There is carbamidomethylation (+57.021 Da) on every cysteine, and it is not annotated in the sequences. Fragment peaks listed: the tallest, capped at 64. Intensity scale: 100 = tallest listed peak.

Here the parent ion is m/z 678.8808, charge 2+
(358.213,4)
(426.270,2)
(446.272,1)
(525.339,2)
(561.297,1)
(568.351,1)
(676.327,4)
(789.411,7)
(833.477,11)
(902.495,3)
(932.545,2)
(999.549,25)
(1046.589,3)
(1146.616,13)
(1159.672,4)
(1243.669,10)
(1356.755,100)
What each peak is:
y3: 446.272
y4: 561.297
y5: 676.327
y6: 789.411
y7: 902.495
y8: 999.549
y9: 1146.616
y10: 1243.669
b3: 358.213
b5: 568.351
prec: 1356.755
Putative peptide: LPFPIIDDK[hydroxyisobutyryl]GR (prob. 0.85); other (prob. 0.15)
Mods: hydroxyisobutyrylation on K9 | Molecular formula: C63H101N15O18 | Bonds covered: 8 of 10 | Source protein: Peroxiredoxin-6 (Prdx6, O08709) | Protein positions: 98-108 | Precursor neutral mass: 1355.747 Da

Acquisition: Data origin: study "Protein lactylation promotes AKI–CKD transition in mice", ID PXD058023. Source species: Mus musculus. Sample details: material: kidney. The proteins underwent trypsin digestion. For these measurements the instrument was timsTOF Pro. Processing: isotope clusters collapsed and converted to charge 1; other peaks left as measured.